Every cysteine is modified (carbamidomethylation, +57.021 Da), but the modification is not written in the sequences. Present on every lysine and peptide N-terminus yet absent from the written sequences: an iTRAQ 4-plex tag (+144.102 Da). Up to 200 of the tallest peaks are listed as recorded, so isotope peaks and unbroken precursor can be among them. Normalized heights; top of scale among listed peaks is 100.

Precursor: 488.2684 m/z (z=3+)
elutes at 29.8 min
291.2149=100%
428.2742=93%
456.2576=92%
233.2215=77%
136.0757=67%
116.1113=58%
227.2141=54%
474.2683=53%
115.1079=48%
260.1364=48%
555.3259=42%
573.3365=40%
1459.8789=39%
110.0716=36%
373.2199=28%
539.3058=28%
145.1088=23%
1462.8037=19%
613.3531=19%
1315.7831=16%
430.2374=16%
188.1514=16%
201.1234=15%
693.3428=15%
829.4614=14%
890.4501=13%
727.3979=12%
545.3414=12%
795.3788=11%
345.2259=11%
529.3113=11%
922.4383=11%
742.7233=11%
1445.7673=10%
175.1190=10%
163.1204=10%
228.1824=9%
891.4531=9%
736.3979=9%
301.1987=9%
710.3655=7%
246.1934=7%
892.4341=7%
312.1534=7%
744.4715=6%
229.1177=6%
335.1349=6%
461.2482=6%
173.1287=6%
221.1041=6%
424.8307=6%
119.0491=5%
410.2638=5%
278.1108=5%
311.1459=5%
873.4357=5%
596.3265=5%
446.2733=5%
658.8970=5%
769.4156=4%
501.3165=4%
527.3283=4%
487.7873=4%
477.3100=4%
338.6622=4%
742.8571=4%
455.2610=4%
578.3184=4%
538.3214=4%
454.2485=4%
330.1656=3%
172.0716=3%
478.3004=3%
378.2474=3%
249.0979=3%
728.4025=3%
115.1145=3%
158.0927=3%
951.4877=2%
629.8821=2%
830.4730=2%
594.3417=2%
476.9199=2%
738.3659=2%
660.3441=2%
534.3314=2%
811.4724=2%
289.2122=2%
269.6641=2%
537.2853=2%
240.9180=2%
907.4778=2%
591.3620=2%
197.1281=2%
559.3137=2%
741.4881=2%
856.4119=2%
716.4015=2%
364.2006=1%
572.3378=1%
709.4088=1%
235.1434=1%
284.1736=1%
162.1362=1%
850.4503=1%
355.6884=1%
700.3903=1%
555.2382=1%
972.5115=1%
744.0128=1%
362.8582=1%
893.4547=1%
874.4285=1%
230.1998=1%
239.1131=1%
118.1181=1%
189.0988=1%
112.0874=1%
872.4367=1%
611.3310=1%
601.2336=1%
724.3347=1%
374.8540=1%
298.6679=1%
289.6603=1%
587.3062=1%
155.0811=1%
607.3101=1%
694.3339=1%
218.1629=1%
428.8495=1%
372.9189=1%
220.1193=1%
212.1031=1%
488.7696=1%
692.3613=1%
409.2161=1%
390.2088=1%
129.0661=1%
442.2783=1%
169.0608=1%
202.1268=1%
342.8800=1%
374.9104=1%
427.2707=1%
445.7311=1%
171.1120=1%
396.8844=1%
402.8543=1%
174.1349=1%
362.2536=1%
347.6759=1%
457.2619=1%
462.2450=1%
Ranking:
1. DITVYNGQHK (secure)
Modified residues: only the fixed ones
Elemental formula: C59[13C]6H103N17[15N]2O19
Monoisotopic mass: 1461.7820 Da
Error: +1.0 ppm
Explained intensity: 60%
Backbone bonds with an ion: 8 of 9
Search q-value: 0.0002
Observed mass: 1461.783 Da
Order not shown by the fragments: G7-Q8
Labelled peaks: 110.0716 [imm(H)] | 115.1079 [reporter ion] | 115.1145 [reporter ion] | 116.1113 [reporter ion] | 136.0757 [imm(Y)] | 145.1088 [cleaved tag] | 172.0716 [internal NG] | 173.1287 [internal TV-CO] | 201.1234 [internal TV] | 202.1268 [internal TV 13C] | 260.1364 [b1] | 291.2149 [y1] | 298.6679 [y4-NH3^2+] | 335.1349 [internal YNG] | 345.2259 [a2] | 355.6884 [y5-NH3^2+] | 364.2006 [y5^2+] | 373.2199 [b2] | 410.2638 [y2-H2O] | 428.2742 [y2] | 445.7311 [y6^2+] | 446.2733 [a3] | 456.2576 [b3-H2O] | 457.2619 [b3-H2O 13C] | 474.2683 [b3] | 538.3214 [y3-H2O] | 539.3058 [y3-NH3] | 545.3414 [a4] | 555.3259 [b4-H2O] | 573.3365 [b4] | 596.3265 [y4-NH3] | 613.3531 [y4] | 710.3655 [y5-NH3] | 727.3979 [y5] | 728.4025 [y5 13C] | 736.3979 [b5] | 850.4503 [b6] | 873.4357 [y6-NH3]

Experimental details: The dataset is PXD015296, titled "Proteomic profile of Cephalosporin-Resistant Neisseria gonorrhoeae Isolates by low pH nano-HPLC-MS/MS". The sample analysed here came from Neisseria gonorrhoeae. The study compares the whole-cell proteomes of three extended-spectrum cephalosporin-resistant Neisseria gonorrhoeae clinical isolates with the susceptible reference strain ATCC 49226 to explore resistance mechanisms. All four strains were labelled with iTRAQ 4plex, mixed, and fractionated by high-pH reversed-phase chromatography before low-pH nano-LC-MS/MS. Sample details: material: cells; medium: GC agar; time: 20 h growth; extract: whole-cell lysate, tryptic peptides; itraq channels: reference strain ATCC 49226 (114) and three cephalosporin-resistant clinical isolates (115, 116, 117). Protease used: trypsin. Instrument for these spectra: Q Exactive.